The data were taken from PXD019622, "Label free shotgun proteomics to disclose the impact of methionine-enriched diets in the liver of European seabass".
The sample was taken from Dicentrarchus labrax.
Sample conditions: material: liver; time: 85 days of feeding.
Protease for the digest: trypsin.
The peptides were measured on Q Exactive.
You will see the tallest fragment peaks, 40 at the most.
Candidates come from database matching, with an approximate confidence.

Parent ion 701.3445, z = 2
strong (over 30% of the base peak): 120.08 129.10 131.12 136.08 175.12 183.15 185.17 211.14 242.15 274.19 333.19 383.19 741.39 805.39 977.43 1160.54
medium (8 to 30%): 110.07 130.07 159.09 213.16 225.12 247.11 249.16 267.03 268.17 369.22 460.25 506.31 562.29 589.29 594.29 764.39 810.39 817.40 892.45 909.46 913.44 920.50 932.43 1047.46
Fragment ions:
y1 175.12
y2 274.19
y4 460.25
y5 589.29
y7 817.40
y8 932.43
y9 1047.46
y10 1160.54
b2 242.15
b2-NH3 225.12
Putative IDs:
1) LQLDDDLEADVR, probability 0.99
Modified residues: none; Elemental formula: C58H96N16O24; Precursor mass error: -2.8 ppm; Bond coverage: 8 of 11; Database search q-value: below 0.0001; Measured neutral mass: 1400.674 Da; Order not shown by the fragments: L1-Q2, D6-L7, A9-D10